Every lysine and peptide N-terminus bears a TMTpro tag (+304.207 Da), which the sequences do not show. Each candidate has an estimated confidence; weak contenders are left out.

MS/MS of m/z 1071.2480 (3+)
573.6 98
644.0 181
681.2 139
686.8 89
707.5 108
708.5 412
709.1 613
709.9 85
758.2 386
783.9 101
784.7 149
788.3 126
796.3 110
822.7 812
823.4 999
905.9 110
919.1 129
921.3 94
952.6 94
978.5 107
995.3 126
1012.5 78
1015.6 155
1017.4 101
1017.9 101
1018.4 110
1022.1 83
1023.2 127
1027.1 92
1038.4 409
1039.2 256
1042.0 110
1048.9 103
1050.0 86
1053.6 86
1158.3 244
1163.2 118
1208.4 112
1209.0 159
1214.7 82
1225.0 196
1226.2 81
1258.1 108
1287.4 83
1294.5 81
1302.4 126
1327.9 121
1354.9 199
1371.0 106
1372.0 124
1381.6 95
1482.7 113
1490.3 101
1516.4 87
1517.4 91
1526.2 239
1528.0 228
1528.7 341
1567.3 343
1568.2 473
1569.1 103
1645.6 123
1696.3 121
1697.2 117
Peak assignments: [(681.2, "y3 +TEK"), (796.3, "y4 +D"), (1012.5, "y6 +DT"), (784.7, "y11^2"), (709.1, "b7^2"), (758.2, "b8^2 +V"), (822.7, "b9^2 +E"), (921.3, "b11^2 +PV"), (978.5, "b12^2 +D"), (1158.3, "b15^2 +EDD"), (1209.0, "b16^2 +T"), (1381.6, "b19^2 +DTE"), (995.3, "y6-NH3"), (823.4, "a2")]
Sequence: NKPILLEVEPVDEDDTDTEK (confident, 99%)
PTMs: only the fixed ones
Elemental formula: C122[13C]21H234N26[15N]6O49
Explained intensity: 36%
Bonds covered: 10 of 19
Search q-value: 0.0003
Measured neutral mass: 3210.722 Da

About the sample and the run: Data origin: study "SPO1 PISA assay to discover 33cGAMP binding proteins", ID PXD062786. Organism of origin: Bacillus phage SPO1. Recorded for this sample: material: phage-infected cell lysate; extract: soluble protein after heat treatment (PISA); multiplexed conditions: buffer control, 3′3′-cGAMP 200 µM, 3′3′-cGG 200 µM; heat gradient 48–58 °C. Enzyme used for proteolysis: trypsin. The peptide ions were fragmented by CID; the mass spectrometer was Orbitrap Eclipse. Low-resolution MS/MS; allow 0.5 m/z on fragment masses.